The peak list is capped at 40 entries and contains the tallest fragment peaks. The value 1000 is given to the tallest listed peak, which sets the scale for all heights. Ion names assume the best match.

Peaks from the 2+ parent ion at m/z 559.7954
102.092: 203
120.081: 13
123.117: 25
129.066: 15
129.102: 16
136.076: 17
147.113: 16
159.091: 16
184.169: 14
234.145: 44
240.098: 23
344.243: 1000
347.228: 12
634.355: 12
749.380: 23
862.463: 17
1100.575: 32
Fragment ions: 129.10: y1-H2O, 147.11: y1, 159.09: imm W, 234.15: y2, 240.10: b2-NH3, 347.23: y3, 634.36: y5, 749.38: y6, 862.46: y7
First choice: QQLDTWISK - highly likely, 90%
PTMs: none; Formula: C50H79N13O16; Precursor mass error: -0.5 ppm; Intensity explained: 12%; Cleavages seen: 6 of 8; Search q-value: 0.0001; Protein: Serpin H1b isoform X1 (serpinh1b, A0AC58HA26); Position in protein: 275-283; Organism: Danio rerio

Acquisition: Sample organism: Danio rerio. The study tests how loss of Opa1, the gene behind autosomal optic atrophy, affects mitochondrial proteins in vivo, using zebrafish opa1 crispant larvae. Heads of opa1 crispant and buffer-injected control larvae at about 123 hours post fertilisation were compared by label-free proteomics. Experimental condition: material: larval heads. The protease here was trypsin. Run on Q Exactive. Multiply charged fragments may be listed at their singly charged m/z, since the data were charge-deconvoluted.